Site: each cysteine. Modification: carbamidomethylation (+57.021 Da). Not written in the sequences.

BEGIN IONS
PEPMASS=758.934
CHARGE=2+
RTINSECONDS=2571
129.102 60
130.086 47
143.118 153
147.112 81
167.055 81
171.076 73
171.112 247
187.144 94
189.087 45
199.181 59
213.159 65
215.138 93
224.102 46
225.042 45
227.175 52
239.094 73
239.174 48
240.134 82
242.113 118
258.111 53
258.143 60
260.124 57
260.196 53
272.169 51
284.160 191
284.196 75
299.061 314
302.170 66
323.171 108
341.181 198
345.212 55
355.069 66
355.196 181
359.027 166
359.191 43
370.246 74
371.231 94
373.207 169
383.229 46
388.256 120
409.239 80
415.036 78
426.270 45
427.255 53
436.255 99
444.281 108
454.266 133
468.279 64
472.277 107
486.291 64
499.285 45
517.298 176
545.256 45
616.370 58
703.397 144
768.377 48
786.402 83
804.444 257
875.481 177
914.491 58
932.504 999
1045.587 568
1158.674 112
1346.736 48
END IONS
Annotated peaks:
ion	m/z
y1 +K	147.112
y2 +L	260.196
y3 +Q	388.256
y4 +E	517.298
y5 +V	616.370
y6 +S	703.397
y7 +T	804.444
y8 +A	875.481
y9 +G	932.504
y10 +L	1045.587
y11 +L	1158.674
y13 +ST	1346.736
b2 +VA	171.112
b3 +S	258.143
b4 +T	359.191
b5 +L	472.277
y1-H2O	129.102
y1-NH3	130.086
y3-H2O	370.246
y3-NH3	371.231
y4-H2O	499.285
y9-H2O	914.491
b3-H2O	240.134
b4-H2O	341.181
b5-H2O	454.266
a2	143.118
a5	444.281
internal ST-H2O	171.076
internal TL-CO	187.144
internal ST	189.087
internal LL-CO	199.181
internal TL	215.138
internal LL	227.175
internal AST-H2O	242.113
internal AST	260.124
internal STL-H2O	284.160
internal LLG	284.196
internal STL	302.170
internal ASTL	373.207
Candidate peptides:
1. VASTLLGATSVEQLK, near certain
Mods: none
Formula: C66H117N17O23
Monoisotopic mass: 1515.8508 Da
Share of listed intensity explained: 72%
Neutral mass: 1515.853 Da
Peptide ends: one end was not made by the enzyme
Stretches of unproven order: V1-A2

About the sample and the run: The digest was prepared with trypsin. Tandem mass spectra were obtained on Q Exactive by means of HCD fragmentation.